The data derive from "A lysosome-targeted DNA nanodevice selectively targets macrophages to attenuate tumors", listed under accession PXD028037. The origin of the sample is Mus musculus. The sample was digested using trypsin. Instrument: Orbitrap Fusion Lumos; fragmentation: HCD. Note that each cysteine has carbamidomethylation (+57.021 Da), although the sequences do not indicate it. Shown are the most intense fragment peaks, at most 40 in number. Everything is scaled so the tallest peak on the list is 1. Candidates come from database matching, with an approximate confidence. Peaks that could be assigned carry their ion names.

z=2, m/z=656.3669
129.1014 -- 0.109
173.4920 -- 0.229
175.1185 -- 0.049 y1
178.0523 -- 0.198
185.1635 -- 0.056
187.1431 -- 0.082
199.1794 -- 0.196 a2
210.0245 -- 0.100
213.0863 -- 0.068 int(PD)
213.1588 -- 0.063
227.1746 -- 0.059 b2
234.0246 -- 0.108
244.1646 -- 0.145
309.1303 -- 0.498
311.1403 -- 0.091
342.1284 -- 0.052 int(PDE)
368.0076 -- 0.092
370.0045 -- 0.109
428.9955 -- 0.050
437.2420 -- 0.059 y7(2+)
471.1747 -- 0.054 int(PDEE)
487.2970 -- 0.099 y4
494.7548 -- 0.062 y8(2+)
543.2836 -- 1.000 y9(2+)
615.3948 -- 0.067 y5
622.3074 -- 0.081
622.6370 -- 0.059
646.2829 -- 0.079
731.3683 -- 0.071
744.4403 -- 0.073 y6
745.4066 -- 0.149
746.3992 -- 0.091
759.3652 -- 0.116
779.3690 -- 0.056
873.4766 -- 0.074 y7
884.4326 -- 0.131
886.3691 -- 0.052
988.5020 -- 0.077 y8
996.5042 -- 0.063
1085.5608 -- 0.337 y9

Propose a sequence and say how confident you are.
{"LIPDEEKAQLR": 0.99}